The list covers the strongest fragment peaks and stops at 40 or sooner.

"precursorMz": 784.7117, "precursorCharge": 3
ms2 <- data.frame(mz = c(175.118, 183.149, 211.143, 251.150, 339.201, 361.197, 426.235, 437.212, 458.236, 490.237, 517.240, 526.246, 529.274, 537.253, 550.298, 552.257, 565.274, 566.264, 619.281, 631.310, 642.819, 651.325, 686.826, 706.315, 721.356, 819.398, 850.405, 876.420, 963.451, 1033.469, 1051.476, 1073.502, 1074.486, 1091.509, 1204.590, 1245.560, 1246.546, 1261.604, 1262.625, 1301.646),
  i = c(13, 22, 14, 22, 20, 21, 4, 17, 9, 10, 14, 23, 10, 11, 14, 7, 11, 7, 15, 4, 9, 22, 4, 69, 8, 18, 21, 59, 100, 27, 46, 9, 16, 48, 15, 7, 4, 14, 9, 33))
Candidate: LHGEIGNENSPLQSGISEEWR
Chance of being right: 0.99
Mods: none | Backbone bonds with an ion: 16 of 20 | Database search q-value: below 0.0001 | Protein's organism: Nezara viridula
Peak identities:
175.118: y1
183.149: int. PL-CO
211.143: int. PL
251.150: b2
339.201: int. PLQ
361.197: y2
426.235: int. SPLQ
437.212: b4
490.237: y3
517.240: b10-H2O^2
526.246: b10^2
537.253: y9-H2O^2
550.298: b5
619.281: y4
631.310: b12^2
642.819: y11-NH3^2
651.325: y11^2
686.826: b13-NH3^2
706.315: y5
721.356: b7
819.398: y6
850.405: b8
876.420: y7
963.451: y8
1033.469: b10-H2O
1051.476: b10
1073.502: y9-H2O
1074.486: y9-NH3
1091.509: y9
1204.590: y10
1261.604: b12
1301.646: y11

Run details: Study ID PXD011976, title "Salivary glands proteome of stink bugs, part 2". The sample was prepared from Nezara viridula. The sample: material: salivary glands; sex and stage: mature female; extract: soluble protein extract, trypsin digest. Enzyme used for proteolysis: trypsin. Data were collected on Q Exactive Plus.